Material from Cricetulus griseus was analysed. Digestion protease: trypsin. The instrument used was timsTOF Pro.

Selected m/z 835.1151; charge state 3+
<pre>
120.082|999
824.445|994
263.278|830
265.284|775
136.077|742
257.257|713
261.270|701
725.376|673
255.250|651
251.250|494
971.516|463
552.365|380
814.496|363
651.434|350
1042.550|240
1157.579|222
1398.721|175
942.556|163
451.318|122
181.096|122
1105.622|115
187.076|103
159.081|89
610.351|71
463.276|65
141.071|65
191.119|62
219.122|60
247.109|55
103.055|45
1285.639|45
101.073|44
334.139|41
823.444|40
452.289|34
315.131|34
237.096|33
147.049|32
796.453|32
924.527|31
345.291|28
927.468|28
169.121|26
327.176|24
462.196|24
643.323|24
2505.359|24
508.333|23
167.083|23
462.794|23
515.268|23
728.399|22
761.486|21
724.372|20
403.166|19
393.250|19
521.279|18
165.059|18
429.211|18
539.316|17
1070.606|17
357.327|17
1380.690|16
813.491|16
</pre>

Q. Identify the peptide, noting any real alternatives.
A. (tmtpro)-FSADVFADQLYQYVTK(tmtpro)
Posterior probability: 99%

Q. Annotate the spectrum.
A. 120.082 is imm. F | 136.077 is imm. Y | 315.131 is int. ADQ | 334.139 is int. FAD | 451.318 is y1+ | 452.289 is b1+ | 462.196 is int. FADQ | 539.316 is b2+ | 552.365 is y2+ | 610.351 is b3+ | 651.434 is y3+ | 725.376 is b4+ | 796.453 is a5+ | 814.496 is y4+ | 824.445 is b5+ | 942.556 is y5+ | 971.516 is b6+ | 1042.550 is b7+ | 1105.622 is y6+ | 1157.579 is b8+ | 1285.639 is b9+ | 1398.721 is b10+

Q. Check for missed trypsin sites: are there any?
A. None were missed.

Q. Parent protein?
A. Alpha-1,3/1,6-mannosyltransferase ALG2 (Alg2, A0A3L7I4P5), residues 398 to 413 (other genes whose proteins hold it: 1).